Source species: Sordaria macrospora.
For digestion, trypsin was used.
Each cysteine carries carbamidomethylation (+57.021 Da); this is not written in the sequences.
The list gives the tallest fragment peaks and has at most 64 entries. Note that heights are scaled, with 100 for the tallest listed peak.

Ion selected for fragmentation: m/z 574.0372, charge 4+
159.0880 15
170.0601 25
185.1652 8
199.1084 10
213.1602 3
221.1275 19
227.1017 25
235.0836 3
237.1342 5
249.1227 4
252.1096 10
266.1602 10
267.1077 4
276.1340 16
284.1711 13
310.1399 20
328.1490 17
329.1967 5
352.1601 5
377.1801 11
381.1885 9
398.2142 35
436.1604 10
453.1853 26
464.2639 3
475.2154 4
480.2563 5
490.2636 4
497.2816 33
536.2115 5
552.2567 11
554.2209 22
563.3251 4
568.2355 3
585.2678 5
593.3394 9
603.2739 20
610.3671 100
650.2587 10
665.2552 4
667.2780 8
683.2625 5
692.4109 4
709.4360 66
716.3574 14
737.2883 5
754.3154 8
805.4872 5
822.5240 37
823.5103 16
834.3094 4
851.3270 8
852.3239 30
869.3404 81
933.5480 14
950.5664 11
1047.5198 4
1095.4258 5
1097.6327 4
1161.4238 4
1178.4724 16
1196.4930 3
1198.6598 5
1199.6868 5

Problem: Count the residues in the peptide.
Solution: 19 residues in total.

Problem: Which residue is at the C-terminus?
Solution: K = lysine.

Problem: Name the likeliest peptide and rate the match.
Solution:
1. WEHVDSDPETFQLVLVNHK, probability 0.99

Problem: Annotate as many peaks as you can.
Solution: y2 +HK at 284.1711; y3 +N at 398.2142; y4 +V at 497.2816; y5 +L at 610.3671; y6 +V at 709.4360; y7 +L at 822.5240; y8 +Q at 950.5664; y9 +F at 1097.6327; b3 +WEH at 453.1853; b3^2 at 227.1017; b4 +V at 552.2567; b5 +D at 667.2780; b6 +S at 754.3154; b7 +D at 869.3404; b9 +PE at 1095.4258; b10 +T at 1196.4930; b18^3 at 716.3574; y2-18 at 266.1602; y3-17 at 381.1885; y4-17 at 480.2563; y5-17 at 593.3394; y6-17 at 692.4109; y7-17 at 805.4872; y8-17 at 933.5480; b7-18 at 851.3270; b10-18 at 1178.4724; internal LV-28 at 185.1652; internal LV at 213.1602; internal TF-28 at 221.1275; internal HV at 237.1342; internal TF at 249.1227; internal NH at 252.1096; internal EH at 267.1077; internal FQ at 276.1340; internal PET-18 at 310.1399; internal PET at 328.1490; internal HVD at 352.1601; internal TFQ at 377.1801; internal LVNH at 464.2639; internal PETF at 475.2154; internal TFQL at 490.2636; internal PETFQ at 603.2739

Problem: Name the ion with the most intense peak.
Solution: For m/z 610.3671, the assignment is y5: the last 5 residues (LVNHK), charge 1+.

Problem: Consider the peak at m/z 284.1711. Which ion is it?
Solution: The ion at m/z 284.1711 is y2, corresponding to the last 2 residues (HK), charge 1+.